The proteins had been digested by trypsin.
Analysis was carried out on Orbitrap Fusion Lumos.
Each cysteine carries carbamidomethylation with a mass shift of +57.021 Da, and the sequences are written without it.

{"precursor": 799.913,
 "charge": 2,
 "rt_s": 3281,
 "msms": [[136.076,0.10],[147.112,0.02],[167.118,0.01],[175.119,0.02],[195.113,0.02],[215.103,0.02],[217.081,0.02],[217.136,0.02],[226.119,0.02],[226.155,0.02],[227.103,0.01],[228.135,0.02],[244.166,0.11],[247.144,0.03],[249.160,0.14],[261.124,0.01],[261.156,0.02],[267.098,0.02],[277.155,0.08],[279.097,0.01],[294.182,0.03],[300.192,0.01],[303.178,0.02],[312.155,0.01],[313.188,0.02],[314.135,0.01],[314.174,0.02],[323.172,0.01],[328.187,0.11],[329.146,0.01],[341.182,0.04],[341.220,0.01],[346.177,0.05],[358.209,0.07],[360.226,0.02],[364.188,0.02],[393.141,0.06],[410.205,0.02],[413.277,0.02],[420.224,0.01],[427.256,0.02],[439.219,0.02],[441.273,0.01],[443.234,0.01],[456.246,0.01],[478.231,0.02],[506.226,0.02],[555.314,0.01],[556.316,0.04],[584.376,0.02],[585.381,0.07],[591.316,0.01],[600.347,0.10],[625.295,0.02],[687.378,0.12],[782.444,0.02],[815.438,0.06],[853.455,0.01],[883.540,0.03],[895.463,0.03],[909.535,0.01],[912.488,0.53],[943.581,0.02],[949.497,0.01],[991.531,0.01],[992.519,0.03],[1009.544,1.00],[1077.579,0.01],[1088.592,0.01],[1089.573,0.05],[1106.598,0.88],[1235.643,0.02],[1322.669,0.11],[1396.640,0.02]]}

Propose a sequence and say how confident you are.
YLSEPPPQSPTVAGR - 0.99

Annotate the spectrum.
175.119 -> y1; 303.178 -> y3; 600.347 -> y6; 687.378 -> y7; 815.438 -> y8; 912.488 -> y9; 1009.544 -> y10; 1106.598 -> y11; 1235.643 -> y12; 1322.669 -> y13; 277.155 -> b2; 364.188 -> b3; 895.463 -> y9-NH3; 991.531 -> y10-H2O; 992.519 -> y10-NH3; 1088.592 -> y11-H2O; 1089.573 -> y11-NH3; 346.177 -> b3-H2O; 249.160 -> a2; 167.118 -> int(PP-CO); 195.113 -> int(PP); 217.081 -> int(SE); 226.119 -> int(PQ); 227.103 -> int(EP); 228.135 -> int(VAG); 314.135 -> int(SEP); 323.172 -> int(PPQ); 410.205 -> int(PPQS); 420.224 -> int(PPPQ); 136.076 -> Imm-Y

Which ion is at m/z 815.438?
m/z 815.438 is y8: the last 8 residues (QSPTVAGR), charge 1+.

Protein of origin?
15-hydroxyprostaglandin dehydrogenase (g.22184, A0A1B6EI92, Cuerna arida), residues 194 to 208.

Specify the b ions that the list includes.
b2 and b3.